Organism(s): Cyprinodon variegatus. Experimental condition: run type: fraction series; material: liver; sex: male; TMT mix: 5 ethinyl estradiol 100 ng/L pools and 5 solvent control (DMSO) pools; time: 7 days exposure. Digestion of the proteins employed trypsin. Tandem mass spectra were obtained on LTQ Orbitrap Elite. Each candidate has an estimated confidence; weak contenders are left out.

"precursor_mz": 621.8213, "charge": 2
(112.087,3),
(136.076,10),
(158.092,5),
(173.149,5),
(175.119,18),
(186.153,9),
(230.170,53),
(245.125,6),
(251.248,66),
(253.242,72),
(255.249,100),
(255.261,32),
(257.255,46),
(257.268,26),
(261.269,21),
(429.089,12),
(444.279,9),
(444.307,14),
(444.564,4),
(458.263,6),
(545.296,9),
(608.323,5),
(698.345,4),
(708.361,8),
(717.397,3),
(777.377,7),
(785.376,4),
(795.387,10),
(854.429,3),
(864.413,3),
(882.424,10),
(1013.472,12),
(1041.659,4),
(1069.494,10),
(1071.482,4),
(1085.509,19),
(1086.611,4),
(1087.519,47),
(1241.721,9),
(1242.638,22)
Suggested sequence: (tmt)-PMSYSSVSR [fairly confident, 90%]
Chemical formula: C50[13C]4H88N13[15N]O17S
Theoretical neutral mass: 1241.6277 Da
Precursor error: +0.3 ppm
Bond coverage: 6 of 8
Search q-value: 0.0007
Neutral mass: 1241.628 Da
Interpreted peaks: 112.087 = imm(R-NH3); 136.076 = imm(Y); 158.092 = y1-NH3; 175.119 = y1; 230.170 = whole tag; 245.125 = y2-NH3; 458.263 = b2; 545.296 = b3; 698.345 = y6; 708.361 = b4; 777.377 = b5-H2O; 785.376 = y7; 795.387 = b5; 854.429 = a6; 864.413 = b6-H2O; 882.424 = b6; 1242.638 = precursor